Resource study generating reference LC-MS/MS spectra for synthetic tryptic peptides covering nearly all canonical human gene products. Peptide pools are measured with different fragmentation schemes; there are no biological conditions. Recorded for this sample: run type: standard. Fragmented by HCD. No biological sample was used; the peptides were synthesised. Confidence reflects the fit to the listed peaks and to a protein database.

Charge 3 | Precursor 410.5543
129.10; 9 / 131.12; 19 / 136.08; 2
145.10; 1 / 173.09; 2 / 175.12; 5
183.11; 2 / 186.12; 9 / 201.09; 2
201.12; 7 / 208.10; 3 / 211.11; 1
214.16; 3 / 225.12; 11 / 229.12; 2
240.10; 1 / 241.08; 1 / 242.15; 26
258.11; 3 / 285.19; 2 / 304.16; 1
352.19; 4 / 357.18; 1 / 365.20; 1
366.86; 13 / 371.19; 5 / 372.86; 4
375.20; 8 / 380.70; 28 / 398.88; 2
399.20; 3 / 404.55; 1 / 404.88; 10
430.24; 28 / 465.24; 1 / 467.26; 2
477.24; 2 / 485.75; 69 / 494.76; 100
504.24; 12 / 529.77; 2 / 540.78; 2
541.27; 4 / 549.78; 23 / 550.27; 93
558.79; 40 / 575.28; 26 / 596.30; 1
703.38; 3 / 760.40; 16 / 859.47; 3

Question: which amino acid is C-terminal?
R, that is, arginine.

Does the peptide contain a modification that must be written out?
No, none.

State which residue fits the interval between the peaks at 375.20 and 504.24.
Peak-to-peak difference 129.04; matches glutamate (E), residue mass 129.04.

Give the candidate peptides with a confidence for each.
LQEVGKAEAER
Probability correct: 0.99
Could also be: none close

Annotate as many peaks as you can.
494.76: y9²⁺
550.27: y10-NH3²⁺
485.75: y9-H2O²⁺
558.79: y10²⁺
430.24: y8²⁺
380.70: y7²⁺
242.15: b2
575.28: y5
549.78: y10-H2O²⁺
760.40: y7
504.24: y4
225.12: b2-NH3
404.88: precursor-NH3³⁺
186.12: int GK
375.20: y3
201.12: int EV-CO
175.12: y1
371.19: b3
352.19: y6²⁺
372.86: y10³⁺
859.47: y8
258.11: int QE
214.16: a2
703.38: y6
173.09: int AE-CO
229.12: int EV
285.19: int VGK
201.09: int AE
357.18: int QEV
304.16: y2
211.11: int EV-H2O
404.55: precursor-H2O³⁺
240.10: int QE-H2O